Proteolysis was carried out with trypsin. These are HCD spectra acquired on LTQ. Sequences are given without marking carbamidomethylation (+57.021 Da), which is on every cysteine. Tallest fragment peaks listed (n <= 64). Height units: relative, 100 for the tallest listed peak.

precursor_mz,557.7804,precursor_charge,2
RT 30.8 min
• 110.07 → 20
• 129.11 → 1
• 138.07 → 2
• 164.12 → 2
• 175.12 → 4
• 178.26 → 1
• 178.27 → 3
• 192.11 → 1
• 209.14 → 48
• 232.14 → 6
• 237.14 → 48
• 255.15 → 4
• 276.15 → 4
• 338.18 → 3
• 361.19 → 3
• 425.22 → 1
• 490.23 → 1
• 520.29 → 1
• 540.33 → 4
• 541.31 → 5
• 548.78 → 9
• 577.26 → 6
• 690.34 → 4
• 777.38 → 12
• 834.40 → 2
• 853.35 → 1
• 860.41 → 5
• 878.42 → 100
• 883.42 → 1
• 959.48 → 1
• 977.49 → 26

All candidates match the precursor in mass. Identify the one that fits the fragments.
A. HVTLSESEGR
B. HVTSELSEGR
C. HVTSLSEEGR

It is C, HVTSLSEEGR. Ion matches (b and y): 10 for A, 11 for B and 13 for C.

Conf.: 99%
Assignments:
ion	m/z
y1 +R	175.12
y2 +G	232.14
y3 +E	361.19
y4 +E	490.23
y5 +S	577.26
y6 +L	690.34
y7 +S	777.38
y8 +T	878.42
y9 +V	977.49
b2 +HV	237.14
b3 +T	338.18
b4 +S	425.22
b8	883.42
y8-H2O	860.41
y9-H2O	959.48
b5-H2O	520.29
a2	209.14
precursor-H2O++	548.78
imm. H	110.07